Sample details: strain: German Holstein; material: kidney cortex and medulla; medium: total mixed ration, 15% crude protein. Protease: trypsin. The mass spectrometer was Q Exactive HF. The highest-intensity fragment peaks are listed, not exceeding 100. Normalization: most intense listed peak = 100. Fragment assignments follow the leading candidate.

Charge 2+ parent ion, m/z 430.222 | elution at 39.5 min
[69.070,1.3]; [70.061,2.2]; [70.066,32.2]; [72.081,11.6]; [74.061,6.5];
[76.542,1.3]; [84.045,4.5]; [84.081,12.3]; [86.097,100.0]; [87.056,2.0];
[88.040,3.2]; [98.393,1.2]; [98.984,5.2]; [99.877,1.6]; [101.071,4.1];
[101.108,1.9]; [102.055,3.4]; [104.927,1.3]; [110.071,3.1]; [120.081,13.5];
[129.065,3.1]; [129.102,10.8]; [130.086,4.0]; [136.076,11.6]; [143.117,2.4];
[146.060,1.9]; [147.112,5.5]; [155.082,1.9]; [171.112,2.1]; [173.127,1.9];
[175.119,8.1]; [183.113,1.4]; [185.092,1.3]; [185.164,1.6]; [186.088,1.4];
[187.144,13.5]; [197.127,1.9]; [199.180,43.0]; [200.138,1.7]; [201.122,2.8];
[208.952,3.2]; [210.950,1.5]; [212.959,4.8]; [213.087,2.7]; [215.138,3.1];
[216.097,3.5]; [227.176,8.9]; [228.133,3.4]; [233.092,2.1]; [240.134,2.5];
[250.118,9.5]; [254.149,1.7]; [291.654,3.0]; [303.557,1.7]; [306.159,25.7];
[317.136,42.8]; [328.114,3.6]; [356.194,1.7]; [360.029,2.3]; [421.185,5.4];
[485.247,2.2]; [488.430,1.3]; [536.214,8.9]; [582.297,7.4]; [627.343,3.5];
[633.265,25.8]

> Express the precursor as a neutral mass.
858.429 Da [(m/z − 1.00728) × 2].

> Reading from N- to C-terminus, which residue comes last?
Arginine, symbol R.

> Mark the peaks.
175.119 (y1 +R), 306.159 (y2 +M), 421.185 (y3 +D), 536.214 (y4 +D), 633.265 (y5 +P), 317.136 (y5^2+), 227.176 (b2 +LL), 199.180 (a2), 185.092 (int(PD-28)), 213.087 (int(PD)), 328.114 (int(PDD)), 70.066 (Imm-P), 86.097 (Imm-L/I), 88.040 (Imm-D)

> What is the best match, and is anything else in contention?
LLPDDMR - 98%

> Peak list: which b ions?
b2.

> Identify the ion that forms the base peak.
mz=86.097; ion=Imm-L/I; description=the immonium ion of leucine or isoleucine

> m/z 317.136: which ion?
At m/z 317.136 the ion is y5^2+, which denotes the last 5 residues (PDDMR), charge 2+.